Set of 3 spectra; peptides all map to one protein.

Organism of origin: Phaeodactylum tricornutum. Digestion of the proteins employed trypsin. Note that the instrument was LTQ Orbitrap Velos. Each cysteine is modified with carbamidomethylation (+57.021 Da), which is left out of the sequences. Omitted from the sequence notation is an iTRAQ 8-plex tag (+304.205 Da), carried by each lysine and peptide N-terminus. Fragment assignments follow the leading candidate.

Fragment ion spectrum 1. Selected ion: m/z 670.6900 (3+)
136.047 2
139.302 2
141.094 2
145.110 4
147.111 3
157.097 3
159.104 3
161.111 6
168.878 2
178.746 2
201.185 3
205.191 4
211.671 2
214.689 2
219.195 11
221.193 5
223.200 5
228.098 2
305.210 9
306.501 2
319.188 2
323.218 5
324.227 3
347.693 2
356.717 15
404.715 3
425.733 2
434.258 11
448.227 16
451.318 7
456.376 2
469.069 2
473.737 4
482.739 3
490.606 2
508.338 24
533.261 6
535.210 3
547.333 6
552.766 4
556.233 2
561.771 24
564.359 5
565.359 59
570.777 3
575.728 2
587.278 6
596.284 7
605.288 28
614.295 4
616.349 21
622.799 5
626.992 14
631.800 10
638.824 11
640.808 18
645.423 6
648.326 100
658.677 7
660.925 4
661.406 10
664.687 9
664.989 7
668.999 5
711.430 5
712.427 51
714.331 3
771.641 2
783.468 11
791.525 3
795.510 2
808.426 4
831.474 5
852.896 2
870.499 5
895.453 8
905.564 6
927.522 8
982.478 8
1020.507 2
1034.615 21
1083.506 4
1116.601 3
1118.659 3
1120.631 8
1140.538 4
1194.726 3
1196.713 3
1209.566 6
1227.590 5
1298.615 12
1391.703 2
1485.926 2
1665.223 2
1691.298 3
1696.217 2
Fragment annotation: whole tag at 305.21 | y4++ at 356.72 | b1 at 434.26 | y1 at 451.32 | y2 at 508.34 | b2 at 547.33 | y3 at 565.36 | precursor-H2O+++ at 664.69 | y4 at 712.43 | y5 at 783.47 | b4 at 808.43 | y6 at 870.50 | b5 at 895.45 | y7 at 927.52 | b6 at 982.48 | b8 at 1140.54 | b9-H2O at 1209.57 | b9 at 1227.59 | b10 at 1298.62
Potential peptides: {"EIM(+15.99)NSSTGSAFGGK": 0.99}

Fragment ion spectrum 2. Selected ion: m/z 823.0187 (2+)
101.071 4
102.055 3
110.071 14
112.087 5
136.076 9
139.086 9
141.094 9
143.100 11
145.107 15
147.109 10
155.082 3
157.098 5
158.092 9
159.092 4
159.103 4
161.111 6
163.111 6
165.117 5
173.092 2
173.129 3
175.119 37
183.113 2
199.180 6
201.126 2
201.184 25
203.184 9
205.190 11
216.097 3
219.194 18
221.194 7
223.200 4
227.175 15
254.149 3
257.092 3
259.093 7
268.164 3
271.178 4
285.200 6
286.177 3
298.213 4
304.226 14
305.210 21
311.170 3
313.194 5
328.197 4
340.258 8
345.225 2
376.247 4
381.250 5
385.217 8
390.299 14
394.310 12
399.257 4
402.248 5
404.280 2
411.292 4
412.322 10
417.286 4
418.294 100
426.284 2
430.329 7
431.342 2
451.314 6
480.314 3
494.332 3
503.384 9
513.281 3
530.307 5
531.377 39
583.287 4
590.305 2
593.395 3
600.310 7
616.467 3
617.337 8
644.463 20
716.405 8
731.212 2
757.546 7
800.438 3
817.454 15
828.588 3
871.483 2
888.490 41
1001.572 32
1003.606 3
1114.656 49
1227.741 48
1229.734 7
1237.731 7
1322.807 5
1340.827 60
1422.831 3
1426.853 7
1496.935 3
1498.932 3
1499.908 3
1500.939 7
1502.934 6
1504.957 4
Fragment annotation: imm(Q) at 101.07 | imm(R-NH3) at 112.09 | internal AT-H2O at 155.08 | y1-NH3 at 158.09 | internal AT at 173.09 | y1 at 175.12 | internal IL-CO at 199.18 | internal SQ at 216.10 | internal IL at 227.18 | internal IAT-H2O at 268.16 | y2-NH3 at 271.18 | internal IAT at 286.18 | internal LIA at 298.21 | whole tag at 305.21 | y3-NH3 at 328.20 | internal ILI at 340.26 | y3 at 345.23 | y4-NH3 at 385.22 | a1 at 390.30 | internal LIAT at 399.26 | y4 at 402.25 | b1 at 418.29 | a2 at 503.38 | y5-NH3 at 513.28 | y5 at 530.31 | b2 at 531.38 | y6-NH3 at 600.31 | a3 at 616.47 | y6 at 617.34 | b3 at 644.46 | y7 at 716.41 | b4 at 757.55 | y8 at 817.45 | b5 at 828.59 | y9 at 888.49 | y10 at 1001.57 | y11 at 1114.66 | y12 at 1227.74
Potential peptides: {"LILIATVSQGGLR": 0.99}

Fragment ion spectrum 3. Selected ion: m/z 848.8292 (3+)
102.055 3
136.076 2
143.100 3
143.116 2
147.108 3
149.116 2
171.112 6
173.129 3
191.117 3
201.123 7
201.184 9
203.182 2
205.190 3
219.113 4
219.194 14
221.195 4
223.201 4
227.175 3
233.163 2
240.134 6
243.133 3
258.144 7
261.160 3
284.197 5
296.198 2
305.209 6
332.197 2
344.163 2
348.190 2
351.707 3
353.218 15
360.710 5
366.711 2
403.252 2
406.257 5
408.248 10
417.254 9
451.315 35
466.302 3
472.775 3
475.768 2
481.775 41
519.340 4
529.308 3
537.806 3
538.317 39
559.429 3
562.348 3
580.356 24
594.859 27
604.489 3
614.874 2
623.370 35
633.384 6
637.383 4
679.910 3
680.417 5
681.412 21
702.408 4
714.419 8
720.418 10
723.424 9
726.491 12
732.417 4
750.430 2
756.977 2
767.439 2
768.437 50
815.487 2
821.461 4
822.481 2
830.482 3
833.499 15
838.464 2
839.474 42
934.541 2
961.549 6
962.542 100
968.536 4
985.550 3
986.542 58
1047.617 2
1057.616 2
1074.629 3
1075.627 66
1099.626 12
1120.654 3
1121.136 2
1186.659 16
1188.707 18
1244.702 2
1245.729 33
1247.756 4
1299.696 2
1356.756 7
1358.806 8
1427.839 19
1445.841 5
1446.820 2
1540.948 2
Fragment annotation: imm(E) at 102.06 | internal LG-CO at 143.12 | internal LG at 171.11 | internal SL-CO at 173.13 | internal FA-CO at 191.12 | internal SL at 201.12 | internal FA at 219.11 | internal IL at 227.18 | internal IF-CO at 233.16 | internal GLS-H2O at 240.13 | internal LE at 243.13 | internal GLS at 258.14 | internal IF at 261.16 | internal ILG at 284.20 | whole tag at 305.21 | y3-H2O++ at 332.20 | internal SIF at 348.19 | b1 at 406.26 | y1 at 451.32 | b2 at 519.34 | y2-H2O at 562.35 | y2 at 580.36 | b3 at 633.38 | y3 at 681.41 | b4-H2O at 702.41 | b4 at 720.42 | y4-H2O at 750.43 | y4 at 768.44 | b5-H2O at 815.49 | y5-H2O at 821.46 | b5 at 833.50 | y5 at 839.47 | a6 at 934.54 | b6 at 962.54 | y6-H2O at 968.54 | y6 at 986.54 | b7-H2O at 1057.62 | b7 at 1075.63 | y7 at 1099.63 | y8 at 1186.66 | b8 at 1188.71 | b9 at 1245.73 | y10 at 1356.76 | b10 at 1358.81 | b11-H2O at 1427.84 | b11 at 1445.84
Potential peptides: {"TLNSLEILGLSIFASTEK": 0.99}

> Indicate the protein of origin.
Uncharacterized protein (PTTT1_LOCUS38925, A0A8J9SSS8).

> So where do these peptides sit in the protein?
EIMNSSTGSAFGGK (294-307), LILIATVSQGGLR (401-413), TLNSLEILGLSIFASTEK (433-450).

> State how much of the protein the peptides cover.
Of 454 residues, they cover 45 (10%).